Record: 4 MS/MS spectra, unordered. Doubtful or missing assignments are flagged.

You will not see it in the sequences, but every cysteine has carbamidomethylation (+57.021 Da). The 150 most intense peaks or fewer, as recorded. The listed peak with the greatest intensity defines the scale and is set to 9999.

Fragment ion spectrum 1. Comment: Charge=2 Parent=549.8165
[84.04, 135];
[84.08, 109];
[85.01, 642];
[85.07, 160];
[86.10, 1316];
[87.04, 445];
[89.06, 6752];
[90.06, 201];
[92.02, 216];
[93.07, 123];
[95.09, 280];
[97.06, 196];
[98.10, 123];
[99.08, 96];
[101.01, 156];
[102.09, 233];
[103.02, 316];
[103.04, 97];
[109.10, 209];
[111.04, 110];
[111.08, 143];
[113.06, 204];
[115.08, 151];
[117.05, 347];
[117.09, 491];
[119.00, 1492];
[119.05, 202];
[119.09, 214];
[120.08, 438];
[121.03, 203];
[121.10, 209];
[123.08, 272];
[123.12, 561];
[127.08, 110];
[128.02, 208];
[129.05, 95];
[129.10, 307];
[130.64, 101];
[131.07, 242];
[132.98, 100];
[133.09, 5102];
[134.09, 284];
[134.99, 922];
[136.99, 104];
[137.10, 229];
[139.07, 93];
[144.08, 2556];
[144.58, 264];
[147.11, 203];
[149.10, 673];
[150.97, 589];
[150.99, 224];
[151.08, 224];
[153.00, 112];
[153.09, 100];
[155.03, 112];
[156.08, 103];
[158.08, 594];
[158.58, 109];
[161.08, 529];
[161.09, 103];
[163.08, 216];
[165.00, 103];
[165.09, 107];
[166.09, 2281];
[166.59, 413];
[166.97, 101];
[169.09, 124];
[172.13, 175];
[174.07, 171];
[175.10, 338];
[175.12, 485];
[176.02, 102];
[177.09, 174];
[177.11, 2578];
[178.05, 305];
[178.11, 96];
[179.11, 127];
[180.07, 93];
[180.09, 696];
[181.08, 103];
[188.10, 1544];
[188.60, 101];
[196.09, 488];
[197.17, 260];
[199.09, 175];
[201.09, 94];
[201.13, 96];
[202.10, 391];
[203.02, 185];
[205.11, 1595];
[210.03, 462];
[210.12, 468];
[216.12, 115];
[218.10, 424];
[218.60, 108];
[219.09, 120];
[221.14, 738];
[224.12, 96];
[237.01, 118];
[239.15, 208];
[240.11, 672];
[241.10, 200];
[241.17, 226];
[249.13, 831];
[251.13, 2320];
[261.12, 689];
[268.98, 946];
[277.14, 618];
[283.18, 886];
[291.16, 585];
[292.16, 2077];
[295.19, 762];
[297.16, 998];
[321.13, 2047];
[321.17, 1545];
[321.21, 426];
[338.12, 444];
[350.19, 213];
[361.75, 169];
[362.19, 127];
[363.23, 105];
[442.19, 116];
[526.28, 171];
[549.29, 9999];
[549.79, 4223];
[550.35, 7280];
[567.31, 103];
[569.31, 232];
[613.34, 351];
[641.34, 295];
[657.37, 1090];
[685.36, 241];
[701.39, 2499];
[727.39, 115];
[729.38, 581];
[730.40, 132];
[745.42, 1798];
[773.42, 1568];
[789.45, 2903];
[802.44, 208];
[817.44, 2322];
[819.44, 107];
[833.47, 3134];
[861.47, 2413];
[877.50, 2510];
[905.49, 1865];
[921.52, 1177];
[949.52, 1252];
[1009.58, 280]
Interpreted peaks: none made
Best candidate: not identified

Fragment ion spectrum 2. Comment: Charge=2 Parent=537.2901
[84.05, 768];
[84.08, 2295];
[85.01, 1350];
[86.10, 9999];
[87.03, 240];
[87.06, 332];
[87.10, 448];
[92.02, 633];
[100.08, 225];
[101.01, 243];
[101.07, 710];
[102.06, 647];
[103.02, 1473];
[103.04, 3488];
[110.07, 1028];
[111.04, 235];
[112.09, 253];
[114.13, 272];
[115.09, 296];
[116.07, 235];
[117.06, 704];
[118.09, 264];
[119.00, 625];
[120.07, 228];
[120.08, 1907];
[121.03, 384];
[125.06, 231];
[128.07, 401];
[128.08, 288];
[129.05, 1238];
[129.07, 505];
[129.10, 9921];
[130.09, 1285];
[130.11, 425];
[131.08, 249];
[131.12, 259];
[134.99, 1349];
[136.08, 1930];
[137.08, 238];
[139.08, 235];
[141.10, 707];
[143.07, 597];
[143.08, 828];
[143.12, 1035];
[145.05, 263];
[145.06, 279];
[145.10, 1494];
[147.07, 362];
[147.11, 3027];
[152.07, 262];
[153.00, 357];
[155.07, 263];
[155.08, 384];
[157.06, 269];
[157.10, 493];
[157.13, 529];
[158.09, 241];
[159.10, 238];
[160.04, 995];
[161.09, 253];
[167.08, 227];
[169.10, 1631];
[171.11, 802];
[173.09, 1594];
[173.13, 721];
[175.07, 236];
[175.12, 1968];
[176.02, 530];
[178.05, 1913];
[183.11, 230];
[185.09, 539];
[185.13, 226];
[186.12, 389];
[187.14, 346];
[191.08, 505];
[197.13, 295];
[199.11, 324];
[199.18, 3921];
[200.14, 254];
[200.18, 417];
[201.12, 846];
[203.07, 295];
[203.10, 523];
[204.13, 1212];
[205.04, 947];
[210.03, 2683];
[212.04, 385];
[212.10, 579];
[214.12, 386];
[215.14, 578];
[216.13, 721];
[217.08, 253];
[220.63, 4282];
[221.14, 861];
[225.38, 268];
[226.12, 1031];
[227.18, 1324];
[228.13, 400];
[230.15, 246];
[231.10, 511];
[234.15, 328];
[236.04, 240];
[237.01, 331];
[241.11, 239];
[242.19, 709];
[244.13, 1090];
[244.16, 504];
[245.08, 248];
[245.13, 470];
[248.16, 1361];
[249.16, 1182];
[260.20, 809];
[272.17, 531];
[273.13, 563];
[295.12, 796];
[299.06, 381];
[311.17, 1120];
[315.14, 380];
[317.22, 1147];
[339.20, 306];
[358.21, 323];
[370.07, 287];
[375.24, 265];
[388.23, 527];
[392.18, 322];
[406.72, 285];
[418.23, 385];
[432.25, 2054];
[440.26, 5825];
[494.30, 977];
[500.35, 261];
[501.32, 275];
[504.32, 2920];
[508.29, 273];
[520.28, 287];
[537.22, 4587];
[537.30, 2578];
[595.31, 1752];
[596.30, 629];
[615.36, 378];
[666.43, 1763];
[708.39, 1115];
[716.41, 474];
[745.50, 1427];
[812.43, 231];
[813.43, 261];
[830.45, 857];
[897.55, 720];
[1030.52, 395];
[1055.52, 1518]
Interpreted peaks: none made
Best candidate: none found

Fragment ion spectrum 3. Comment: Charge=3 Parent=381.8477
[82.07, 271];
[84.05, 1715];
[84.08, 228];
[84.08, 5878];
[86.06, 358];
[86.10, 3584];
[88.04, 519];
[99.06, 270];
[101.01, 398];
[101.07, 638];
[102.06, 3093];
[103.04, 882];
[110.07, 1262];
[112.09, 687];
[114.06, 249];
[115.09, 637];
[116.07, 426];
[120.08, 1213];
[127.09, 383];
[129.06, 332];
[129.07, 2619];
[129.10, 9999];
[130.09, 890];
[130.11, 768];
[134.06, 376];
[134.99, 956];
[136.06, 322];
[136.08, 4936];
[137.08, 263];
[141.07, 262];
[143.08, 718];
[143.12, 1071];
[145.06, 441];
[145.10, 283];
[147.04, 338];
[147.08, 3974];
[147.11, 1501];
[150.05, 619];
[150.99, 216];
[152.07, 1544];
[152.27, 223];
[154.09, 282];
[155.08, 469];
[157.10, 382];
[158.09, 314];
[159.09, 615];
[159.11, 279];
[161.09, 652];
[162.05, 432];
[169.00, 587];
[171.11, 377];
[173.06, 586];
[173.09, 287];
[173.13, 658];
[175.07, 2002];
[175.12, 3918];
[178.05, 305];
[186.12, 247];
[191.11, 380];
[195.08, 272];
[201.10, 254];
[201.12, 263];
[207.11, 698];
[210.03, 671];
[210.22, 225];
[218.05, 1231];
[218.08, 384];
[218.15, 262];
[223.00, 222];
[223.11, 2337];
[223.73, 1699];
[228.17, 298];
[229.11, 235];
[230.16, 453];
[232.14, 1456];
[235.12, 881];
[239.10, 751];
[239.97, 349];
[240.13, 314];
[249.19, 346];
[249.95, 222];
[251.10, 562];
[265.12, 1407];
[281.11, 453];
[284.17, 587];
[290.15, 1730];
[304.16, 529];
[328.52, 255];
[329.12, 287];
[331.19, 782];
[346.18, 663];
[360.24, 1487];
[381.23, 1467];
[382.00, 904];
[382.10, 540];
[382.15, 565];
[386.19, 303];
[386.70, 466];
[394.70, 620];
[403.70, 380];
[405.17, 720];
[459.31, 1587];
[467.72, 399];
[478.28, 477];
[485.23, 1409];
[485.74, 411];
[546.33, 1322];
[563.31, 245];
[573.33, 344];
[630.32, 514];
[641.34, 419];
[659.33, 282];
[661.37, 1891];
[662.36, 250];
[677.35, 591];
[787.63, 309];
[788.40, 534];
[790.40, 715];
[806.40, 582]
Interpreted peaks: none made
Best candidate: no peptide assigned

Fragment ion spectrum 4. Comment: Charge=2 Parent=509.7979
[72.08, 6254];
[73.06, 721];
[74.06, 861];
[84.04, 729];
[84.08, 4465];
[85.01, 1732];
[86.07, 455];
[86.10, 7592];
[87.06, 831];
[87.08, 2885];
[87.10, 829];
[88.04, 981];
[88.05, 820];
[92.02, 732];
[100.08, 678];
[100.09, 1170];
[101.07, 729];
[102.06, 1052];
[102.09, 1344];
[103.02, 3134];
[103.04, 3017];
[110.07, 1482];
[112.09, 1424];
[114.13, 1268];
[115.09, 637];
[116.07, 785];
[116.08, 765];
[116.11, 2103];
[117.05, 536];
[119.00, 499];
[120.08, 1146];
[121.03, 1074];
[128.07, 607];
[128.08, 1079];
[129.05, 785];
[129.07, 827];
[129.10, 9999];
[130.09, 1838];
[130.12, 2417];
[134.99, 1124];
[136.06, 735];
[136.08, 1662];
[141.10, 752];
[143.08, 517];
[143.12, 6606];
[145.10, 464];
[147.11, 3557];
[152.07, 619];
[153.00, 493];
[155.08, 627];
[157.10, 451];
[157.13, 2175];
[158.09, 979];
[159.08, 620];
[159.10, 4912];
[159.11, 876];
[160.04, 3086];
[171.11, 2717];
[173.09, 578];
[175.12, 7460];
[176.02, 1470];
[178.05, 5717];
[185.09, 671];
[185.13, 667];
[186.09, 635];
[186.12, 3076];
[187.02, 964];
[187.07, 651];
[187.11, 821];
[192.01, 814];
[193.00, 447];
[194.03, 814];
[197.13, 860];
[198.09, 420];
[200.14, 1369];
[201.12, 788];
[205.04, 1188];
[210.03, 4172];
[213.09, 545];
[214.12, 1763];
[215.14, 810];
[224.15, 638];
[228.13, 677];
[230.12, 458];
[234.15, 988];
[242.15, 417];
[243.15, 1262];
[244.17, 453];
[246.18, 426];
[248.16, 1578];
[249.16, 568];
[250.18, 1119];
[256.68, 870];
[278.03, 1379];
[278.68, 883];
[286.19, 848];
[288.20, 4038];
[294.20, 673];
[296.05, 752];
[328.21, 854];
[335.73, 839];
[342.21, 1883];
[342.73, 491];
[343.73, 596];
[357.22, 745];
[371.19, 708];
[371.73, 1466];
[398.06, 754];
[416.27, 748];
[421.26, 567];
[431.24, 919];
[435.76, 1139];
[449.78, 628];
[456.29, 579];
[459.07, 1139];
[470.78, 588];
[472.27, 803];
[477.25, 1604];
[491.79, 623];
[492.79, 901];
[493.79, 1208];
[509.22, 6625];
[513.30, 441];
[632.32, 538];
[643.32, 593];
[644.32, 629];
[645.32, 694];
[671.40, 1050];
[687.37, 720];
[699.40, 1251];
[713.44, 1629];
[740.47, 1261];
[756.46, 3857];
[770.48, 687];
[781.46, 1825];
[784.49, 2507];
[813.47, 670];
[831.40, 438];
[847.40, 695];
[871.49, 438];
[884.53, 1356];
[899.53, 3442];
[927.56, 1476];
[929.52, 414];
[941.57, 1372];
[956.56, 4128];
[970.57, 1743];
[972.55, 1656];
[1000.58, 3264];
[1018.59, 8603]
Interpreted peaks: none made
Best candidate: no reliable match

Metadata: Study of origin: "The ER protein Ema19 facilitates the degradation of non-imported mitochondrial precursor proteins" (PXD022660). Species listed for the study: Chlamydomonas reinhardtii and Saccharomyces cerevisiae. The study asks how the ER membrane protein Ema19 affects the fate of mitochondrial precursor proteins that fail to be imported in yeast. Proteins were subjected to digestion with trypsin. Acquisition was done on Q Exactive HF. Peaks come from MaxQuant's processed lists, in which most multiply charged fragments are given as 1+.